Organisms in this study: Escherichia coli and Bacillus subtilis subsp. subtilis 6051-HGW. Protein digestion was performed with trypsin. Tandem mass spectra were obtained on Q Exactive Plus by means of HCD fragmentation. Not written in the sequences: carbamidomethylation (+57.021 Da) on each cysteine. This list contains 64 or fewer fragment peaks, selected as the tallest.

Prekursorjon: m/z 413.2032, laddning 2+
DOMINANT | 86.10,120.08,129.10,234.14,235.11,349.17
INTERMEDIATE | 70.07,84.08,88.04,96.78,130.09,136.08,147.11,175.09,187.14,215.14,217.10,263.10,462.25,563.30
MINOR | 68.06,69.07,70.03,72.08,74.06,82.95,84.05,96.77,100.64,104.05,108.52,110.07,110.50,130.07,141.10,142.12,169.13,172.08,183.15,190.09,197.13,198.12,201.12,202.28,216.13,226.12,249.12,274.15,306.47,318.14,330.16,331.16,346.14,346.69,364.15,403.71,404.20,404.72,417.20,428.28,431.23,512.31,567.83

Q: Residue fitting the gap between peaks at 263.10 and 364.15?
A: The step is 101.05; threonine (T) has residue mass 101.05 and matches it.

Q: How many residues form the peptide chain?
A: It contains 7 residues.

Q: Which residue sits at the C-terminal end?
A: K (lysine).

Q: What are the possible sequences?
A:
  DFTIDSK, 0.99

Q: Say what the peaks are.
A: {"immonium T": 74.06, "immonium K-17": 84.08, "immonium L/I": 86.10, "a1": 88.04, "immonium F": 120.08, "y1-18": 129.10, "y1-17": 130.09, "y1": 147.11, "internal TI-28": 187.14, "internal TI-18": 197.13, "internal TI": 215.14, "y2-18": 216.13, "y2": 234.14, "a2": 235.11, "internal FT": 249.12, "b2": 263.10, "internal TID": 330.16, "y3-18": 331.16, "b3-18": 346.14, "y6-18^2": 346.69, "y3": 349.17, "b3": 364.15, "prec-18^2": 404.20, "internal TIDS": 417.20, "y4": 462.25, "y5": 563.30}

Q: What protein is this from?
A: Molybdate-binding protein ModA (modA, P37329, Escherichia coli), residues 121 to 127.